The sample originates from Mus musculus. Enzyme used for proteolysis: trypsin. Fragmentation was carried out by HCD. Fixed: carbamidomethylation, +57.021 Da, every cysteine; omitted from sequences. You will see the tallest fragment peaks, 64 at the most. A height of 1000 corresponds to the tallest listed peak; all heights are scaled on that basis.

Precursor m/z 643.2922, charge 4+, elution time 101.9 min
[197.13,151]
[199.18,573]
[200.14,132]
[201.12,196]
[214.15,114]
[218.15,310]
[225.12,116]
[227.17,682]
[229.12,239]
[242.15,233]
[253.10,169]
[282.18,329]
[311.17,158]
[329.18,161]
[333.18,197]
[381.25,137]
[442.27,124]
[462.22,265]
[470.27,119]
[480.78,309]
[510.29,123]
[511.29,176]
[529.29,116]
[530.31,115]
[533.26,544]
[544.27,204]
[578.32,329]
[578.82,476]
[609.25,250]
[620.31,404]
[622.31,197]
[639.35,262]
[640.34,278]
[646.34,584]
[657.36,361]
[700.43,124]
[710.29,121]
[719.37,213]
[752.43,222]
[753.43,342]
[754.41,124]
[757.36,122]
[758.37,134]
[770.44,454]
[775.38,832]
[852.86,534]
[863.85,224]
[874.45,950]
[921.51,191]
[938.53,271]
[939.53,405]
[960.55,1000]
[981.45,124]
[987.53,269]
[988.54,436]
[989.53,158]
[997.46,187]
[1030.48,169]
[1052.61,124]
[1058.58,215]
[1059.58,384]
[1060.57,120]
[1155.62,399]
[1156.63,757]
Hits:
1. ILQSSSEVGYDAMLGDFVNMVEK and a calcium ion in place of two protons (+37.947 Da), position not fixed by the fragments	0.40
Peaks accounted for: 199.18 a2, 227.17 b2, 442.27 b4, 511.29 b5-H2O, 529.29 b5, 620.31 y5, 719.37 y6, 863.85 y15²⁺, 981.45 y8